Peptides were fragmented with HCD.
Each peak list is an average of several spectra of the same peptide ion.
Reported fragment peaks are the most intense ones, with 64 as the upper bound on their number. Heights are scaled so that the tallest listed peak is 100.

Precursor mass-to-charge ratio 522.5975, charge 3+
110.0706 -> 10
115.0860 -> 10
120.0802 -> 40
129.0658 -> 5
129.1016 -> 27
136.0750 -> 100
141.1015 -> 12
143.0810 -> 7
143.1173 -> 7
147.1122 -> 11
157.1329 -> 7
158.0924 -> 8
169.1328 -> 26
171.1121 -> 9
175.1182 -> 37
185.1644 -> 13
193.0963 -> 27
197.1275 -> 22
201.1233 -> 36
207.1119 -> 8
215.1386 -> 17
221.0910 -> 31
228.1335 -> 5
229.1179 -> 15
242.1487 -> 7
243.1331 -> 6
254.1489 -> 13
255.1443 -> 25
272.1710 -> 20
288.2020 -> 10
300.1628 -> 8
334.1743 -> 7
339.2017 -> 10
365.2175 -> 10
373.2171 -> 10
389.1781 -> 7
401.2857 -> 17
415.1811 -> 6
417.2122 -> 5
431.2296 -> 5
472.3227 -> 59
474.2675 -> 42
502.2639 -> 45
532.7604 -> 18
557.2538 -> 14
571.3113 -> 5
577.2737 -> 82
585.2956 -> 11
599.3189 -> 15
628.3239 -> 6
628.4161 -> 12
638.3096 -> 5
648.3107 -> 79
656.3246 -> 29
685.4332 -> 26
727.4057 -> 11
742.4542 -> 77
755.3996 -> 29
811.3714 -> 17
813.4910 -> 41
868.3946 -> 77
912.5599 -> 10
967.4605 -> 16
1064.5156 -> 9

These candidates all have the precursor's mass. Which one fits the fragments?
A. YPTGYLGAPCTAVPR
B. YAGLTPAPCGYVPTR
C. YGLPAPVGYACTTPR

C.

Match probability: 0.99
Assigned peaks: 136.0750 = imm(Y), 143.1173 = int(GL-28), 158.0924 = y(1)-17, 169.1328 = int(PV-28), 171.1121 = int(GL), 175.1182 = y(1), 193.0963 = a(2), 197.1275 = int(PV), 221.0910 = b(2), 254.1489 = int(PVG), 255.1443 = y(2)-17, 272.1710 = y(2), 334.1743 = b(3), 339.2017 = int(GLPA), 365.2175 = int(PAPV), 373.2171 = y(3), 417.2122 = int(PVGY), 431.2296 = b(4), 474.2675 = y(4), 502.2639 = b(5), 532.7604 = y(10)(2+), 577.2737 = y(5), 585.2956 = int(PAPVGY), 599.3189 = b(6), 648.3107 = y(6), 727.4057 = a(8), 755.3996 = b(8), 811.3714 = y(7), 868.3946 = y(8), 967.4605 = y(9), 1064.5156 = y(10)